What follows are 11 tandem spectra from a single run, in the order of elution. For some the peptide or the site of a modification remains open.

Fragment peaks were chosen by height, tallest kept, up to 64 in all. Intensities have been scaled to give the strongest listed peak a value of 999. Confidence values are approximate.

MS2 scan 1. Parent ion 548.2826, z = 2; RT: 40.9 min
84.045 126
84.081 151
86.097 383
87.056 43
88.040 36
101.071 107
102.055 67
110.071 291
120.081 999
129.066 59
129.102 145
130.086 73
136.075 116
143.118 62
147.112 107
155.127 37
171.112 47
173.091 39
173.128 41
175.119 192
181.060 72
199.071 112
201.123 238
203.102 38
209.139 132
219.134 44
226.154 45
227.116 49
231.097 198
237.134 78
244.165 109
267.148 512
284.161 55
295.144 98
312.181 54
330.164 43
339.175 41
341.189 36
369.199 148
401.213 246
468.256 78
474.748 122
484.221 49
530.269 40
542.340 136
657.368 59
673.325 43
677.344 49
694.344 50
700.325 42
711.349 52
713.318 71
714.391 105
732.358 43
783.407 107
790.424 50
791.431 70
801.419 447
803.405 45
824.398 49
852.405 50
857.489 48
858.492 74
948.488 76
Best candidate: FFSGDR(me)GAPK
Estimated probability: 0.85
Modifications: methylation on R6
Backbone bonds with an ion: 7 of 9
Species: Mus musculus
Peaks accounted for:
imm K-NH3	84.081
imm D	88.040
internal GA-CO	101.071
imm F	120.081
internal GA	129.066
y1-H2O+	129.102
y1-NH3+	130.086
y1+	147.112
y2-H2O+	226.154
y2+	244.165
a2+	267.148
b2+	295.144
y8++	401.213
y9++	474.748
y5+	542.340
y6+	657.368
y7+	714.391
y8-H2O+	783.407
y8+	801.419
a8+	824.398
b8+	852.405
y9+	948.488

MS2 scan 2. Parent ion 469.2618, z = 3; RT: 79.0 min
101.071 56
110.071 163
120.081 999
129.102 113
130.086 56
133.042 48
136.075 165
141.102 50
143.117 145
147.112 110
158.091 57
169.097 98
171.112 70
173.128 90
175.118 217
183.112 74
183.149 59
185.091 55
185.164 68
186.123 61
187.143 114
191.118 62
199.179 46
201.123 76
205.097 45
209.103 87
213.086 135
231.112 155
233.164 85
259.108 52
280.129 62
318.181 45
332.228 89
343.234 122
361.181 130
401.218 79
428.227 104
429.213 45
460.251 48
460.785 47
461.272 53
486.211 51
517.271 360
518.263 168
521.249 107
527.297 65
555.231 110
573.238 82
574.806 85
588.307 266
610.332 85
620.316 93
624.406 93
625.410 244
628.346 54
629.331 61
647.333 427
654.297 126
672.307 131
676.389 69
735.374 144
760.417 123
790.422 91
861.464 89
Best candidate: QFGIVTIGEEK(cam)K
Estimated probability: 0.75
Peaks accounted for:
a1+	101.071
imm F	120.081
y1-H2O+	129.102
y1-NH3+	130.086
y1+	147.112
b2-NH3+	259.108
internal FGI	318.181
y2+	332.228
b4-H2O+	428.227
b4-NH3+	429.213
y3+	461.272
b5-H2O+	527.297
b6-H2O+	628.346
b6-NH3+	629.331
y5+	647.333
y6+	760.417
y7+	861.464

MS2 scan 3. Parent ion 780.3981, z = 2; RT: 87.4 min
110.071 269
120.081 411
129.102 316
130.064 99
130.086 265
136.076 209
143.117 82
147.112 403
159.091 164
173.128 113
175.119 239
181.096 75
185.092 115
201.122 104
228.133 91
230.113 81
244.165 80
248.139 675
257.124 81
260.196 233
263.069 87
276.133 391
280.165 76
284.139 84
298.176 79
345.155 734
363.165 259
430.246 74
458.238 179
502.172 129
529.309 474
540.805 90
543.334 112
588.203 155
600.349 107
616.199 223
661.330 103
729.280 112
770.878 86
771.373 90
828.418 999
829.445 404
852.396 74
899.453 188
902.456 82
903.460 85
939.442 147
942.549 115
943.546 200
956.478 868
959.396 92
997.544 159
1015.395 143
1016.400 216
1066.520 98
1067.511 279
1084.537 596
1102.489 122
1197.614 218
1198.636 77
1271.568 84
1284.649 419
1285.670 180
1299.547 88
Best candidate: (cam)-AFSIQGAPSDSGPLR
Estimated probability: 0.65
Peaks accounted for:
imm F	120.081
internal SI-CO	173.128
y1+	175.119
internal PS	185.092
internal SI	201.122
a2+	248.139
internal QGA	257.124
b2+	276.133
b3-H2O+	345.155
b3+	363.165
b4-H2O+	458.238
y5+	529.309
b6+	661.330
y8+	828.418
y9+	899.453
y10-NH3+	939.442
y10+	956.478
y11-H2O+	1066.520
y11-NH3+	1067.511
y11+	1084.537
y12+	1197.614
y13+	1284.649

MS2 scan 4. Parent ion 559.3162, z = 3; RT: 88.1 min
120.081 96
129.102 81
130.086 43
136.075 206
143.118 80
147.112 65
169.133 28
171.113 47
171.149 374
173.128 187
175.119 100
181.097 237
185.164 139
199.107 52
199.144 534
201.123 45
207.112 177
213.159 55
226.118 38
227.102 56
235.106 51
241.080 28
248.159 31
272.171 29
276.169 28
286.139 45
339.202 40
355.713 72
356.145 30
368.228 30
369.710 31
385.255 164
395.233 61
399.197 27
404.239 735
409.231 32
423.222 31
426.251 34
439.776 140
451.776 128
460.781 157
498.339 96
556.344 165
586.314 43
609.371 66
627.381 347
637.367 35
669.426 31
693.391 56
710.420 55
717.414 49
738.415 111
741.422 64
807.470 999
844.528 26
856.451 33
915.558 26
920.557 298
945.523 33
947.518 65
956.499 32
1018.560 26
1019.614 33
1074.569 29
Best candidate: VLAGQEYAAK(cam)IINTK
Estimated probability: 0.35
Peaks accounted for:
y1-H2O+	129.102
y1-NH3+	130.086
imm Y	136.075
y1+	147.112
a2+	185.164
b2+	213.159
y2+	248.159
y7+	844.528
y8+	915.558

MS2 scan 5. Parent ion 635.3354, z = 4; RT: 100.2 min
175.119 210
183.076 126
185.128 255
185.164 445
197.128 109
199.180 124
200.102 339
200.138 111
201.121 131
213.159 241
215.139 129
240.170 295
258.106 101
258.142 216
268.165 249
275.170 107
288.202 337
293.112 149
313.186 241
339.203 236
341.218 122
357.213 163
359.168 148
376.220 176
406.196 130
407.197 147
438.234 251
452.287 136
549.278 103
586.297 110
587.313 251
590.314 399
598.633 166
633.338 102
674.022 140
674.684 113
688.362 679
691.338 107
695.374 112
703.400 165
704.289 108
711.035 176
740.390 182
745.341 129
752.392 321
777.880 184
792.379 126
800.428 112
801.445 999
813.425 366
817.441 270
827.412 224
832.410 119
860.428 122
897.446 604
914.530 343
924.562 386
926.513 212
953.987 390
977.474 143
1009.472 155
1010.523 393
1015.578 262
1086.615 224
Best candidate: no reliable match

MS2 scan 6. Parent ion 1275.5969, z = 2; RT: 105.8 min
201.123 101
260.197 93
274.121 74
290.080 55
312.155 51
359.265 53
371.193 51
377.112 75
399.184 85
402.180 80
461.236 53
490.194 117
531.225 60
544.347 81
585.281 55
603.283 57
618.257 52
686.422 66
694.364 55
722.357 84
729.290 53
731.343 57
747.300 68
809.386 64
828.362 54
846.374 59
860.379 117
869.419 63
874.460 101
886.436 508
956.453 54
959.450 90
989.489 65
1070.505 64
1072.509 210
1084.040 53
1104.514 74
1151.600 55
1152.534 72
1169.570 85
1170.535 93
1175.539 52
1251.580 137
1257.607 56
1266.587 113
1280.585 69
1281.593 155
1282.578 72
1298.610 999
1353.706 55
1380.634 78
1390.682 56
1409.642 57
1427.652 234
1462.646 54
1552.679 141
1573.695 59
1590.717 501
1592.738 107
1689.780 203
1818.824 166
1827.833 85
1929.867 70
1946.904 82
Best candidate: SIVNNGHSFNVEFDDSQDNAVLK selected as M+1
Estimated probability: 0.90
Modifications: none
Backbone bonds with an ion: 13 of 22
Peaks accounted for:
b2+	201.123
y2+	260.197
y3+	359.265
y5+	544.347
b11++	585.281
a7+	694.364
b7+	722.357
y13-H2O++	731.343
b8+	809.386
y8+	874.460
b9+	956.453
y9+	989.489
b10+	1070.505
y10+	1104.514
b11-NH3+	1152.534
b11+	1169.570
y11+	1251.580
prec-NH3++	1266.587
b12-H2O+	1280.585
b12-NH3+	1281.593
b12+	1298.610
y12+	1380.634
b13-H2O+	1427.652
y16+	1827.833
y17-H2O+	1946.904
Probable co-eluting peptide: LSEC(cam)LQEVYEPEWPGRDEANK [z=2] - y4+ 461.236, b4+ 490.194, b5+ 603.283, b7+ 860.379, y8+ 886.436, b8+ 959.450, y9+ 1072.509, y13+ 1590.717, y14+ 1689.780, y15+ 1818.824

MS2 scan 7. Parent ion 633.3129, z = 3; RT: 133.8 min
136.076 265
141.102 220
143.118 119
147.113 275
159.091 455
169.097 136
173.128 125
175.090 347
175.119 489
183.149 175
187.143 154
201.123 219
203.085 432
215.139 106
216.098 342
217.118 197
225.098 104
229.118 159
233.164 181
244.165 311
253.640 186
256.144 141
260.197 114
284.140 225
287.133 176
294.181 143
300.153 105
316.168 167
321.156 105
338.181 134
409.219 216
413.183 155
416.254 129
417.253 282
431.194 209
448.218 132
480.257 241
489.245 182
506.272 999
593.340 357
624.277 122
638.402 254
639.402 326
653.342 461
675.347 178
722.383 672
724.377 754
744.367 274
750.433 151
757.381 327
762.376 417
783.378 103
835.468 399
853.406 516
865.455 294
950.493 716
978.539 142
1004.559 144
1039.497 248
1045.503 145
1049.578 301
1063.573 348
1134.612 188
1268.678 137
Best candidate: (cam)-KFDLNSPWEAFPAYR
Estimated probability: 0.60
Not ruled out: K(cam)FDLNSPWEAFPAYR (0.15)
Too few site-determining ions to place the modification firmly.
Peaks accounted for (first sequence):
imm Y	136.076
internal PA-CO	141.102
imm W	159.091
internal PA	169.097
y1+	175.119
internal DL-CO	201.123
b3-NH3++	216.098
internal DL	229.118
y4++	253.640
internal PW-CO	256.144
internal PW	284.140
b2-NH3+	316.168
y2-NH3+	321.156
y2+	338.181
y3+	409.219
internal PWE	413.183
b3-NH3+	431.194
b3+	448.218
y4-NH3+	489.245
y4+	506.272
y5+	653.342
b5+	675.347
y6+	724.377
b6-H2O+	744.367
b6+	762.376
y13++	783.378
y8+	1039.497
b8+	1045.503

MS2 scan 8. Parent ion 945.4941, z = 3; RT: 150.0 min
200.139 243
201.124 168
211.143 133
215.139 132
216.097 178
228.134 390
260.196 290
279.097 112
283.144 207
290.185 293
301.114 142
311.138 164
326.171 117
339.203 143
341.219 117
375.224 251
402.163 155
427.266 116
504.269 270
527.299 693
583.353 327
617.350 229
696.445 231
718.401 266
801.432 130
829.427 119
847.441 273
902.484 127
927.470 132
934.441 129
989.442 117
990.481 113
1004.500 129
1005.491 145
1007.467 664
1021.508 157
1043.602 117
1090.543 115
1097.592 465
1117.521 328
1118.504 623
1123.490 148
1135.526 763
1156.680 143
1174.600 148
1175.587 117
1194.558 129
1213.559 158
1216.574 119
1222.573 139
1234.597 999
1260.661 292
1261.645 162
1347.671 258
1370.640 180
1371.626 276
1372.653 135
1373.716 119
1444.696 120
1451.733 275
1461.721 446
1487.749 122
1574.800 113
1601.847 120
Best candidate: (cam)-GLKAGVLSQADYLNLVQC(cam)ETLEDLK
Estimated probability: 0.60
Not ruled out: GLK(cam)AGVLSQADYLNLVQC(cam)ETLEDLK (0.05)
Too few site-determining ions to place the modification firmly.
Peaks accounted for (first sequence):
a2+	200.139
internal LS	201.124
internal TL	215.139
internal SQ	216.097
b2+	228.134
y2+	260.196
internal DY	279.097
b3-NH3+	339.203
internal LNL	341.219
y3+	375.224
internal SQAD	402.163
b4+	427.266
y4+	504.269
b6+	583.353
y5+	617.350
b7+	696.445
y6+	718.401
y7-H2O+	829.427
y7+	847.441
y8+	1007.467
b11+	1097.592
y9-H2O+	1117.521
y9-NH3+	1118.504
y9+	1135.526
y10-H2O+	1216.574
y10+	1234.597
b12+	1260.661
y11+	1347.671
y12-NH3+	1444.696
y12+	1461.721
y13+	1574.800

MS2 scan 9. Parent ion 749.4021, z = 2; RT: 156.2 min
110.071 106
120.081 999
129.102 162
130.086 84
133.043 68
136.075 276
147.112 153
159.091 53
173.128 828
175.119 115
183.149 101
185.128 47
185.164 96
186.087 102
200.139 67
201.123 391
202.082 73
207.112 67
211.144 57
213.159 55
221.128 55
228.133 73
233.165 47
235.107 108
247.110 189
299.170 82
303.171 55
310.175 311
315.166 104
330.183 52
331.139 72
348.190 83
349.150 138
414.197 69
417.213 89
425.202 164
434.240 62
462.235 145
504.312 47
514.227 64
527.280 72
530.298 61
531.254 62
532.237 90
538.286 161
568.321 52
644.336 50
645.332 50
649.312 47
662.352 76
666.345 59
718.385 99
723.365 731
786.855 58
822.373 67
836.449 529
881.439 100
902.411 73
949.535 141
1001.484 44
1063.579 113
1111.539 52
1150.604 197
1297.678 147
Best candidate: SIFSNLIGQLDYK
Estimated probability: 0.99
Modifications: none
Backbone bonds with an ion: 11 of 12
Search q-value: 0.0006
Species: Mus musculus
Peaks accounted for:
imm F	120.081
y1-H2O+	129.102
y1-NH3+	130.086
imm Y	136.075
y1+	147.112
a2+	173.128
internal GQ	186.087
internal NL-CO	200.139
b2+	201.123
internal SN	202.082
internal FS-CO	207.112
internal NL	228.133
internal FS	235.107
internal IGQ	299.170
y2+	310.175
internal SNL	315.166
b3-H2O+	330.183
internal FSN-H2O	331.139
b3+	348.190
internal FSN	349.150
internal GQLD	414.197
b4-H2O+	417.213
y3+	425.202
internal IFSN	462.235
b5-H2O+	531.254
b5-NH3+	532.237
y4+	538.286
b6-H2O+	644.336
y5-NH3+	649.312
b6+	662.352
y5+	666.345
y6+	723.365
y7+	836.449
y8+	949.535
y9+	1063.579
y10+	1150.604
y11+	1297.678

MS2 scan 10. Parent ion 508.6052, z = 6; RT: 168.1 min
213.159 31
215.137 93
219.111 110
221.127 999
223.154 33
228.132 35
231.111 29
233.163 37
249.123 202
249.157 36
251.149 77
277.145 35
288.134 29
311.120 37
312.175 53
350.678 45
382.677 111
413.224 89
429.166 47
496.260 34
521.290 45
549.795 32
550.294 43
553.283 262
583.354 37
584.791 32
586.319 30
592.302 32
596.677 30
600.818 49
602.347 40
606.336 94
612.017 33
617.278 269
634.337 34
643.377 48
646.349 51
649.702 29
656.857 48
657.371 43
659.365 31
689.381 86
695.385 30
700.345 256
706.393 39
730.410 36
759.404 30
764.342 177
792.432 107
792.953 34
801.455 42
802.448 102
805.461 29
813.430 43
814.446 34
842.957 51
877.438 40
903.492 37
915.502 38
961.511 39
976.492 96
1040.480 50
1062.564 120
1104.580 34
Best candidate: TFAFTGPNRYLLFHLVKYIFGM(ox)THR selected as M+1
Estimated probability: 0.85
Modifications: oxidation on M22
Backbone bonds with an ion: 10 of 24
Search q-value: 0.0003
Species: Mus musculus
Peaks accounted for:
internal LV	213.159
internal FA	219.111
a2+	221.127
internal HL-CO	223.154
b2-H2O+	231.111
b2+	249.123
internal HL	251.149
y2+	312.175
y6-CH4SO++	350.678
y6++	382.677
y3+	413.224
y4-CH4SO+	496.260
y5-CH4SO+	553.283
y9++	584.791
y5+	617.278
y10++	634.337
y6-CH4SO+	700.345
y12++	759.404
y6+	764.342
y7-CH4SO+	813.430
y7+	877.438
y8-CH4SO+	976.492
y8+	1040.480

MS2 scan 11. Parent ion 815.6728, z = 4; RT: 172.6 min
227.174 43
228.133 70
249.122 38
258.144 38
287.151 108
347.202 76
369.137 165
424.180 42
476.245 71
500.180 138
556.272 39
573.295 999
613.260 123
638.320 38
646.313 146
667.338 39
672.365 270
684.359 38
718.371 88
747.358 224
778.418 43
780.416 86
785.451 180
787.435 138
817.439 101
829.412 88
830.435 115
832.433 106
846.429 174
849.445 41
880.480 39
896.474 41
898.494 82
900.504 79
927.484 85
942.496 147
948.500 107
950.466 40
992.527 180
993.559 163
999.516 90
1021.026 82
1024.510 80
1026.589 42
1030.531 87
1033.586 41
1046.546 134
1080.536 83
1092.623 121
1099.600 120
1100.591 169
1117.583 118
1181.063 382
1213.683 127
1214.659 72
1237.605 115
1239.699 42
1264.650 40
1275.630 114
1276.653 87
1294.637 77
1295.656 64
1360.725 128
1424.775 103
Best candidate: no confident match

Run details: The biological source of the sample is Mus musculus. Sample conditions: genotype: wild type. Proteins were digested with trypsin. Which instrument and fragmentation? Q Exactive Plus and HCD.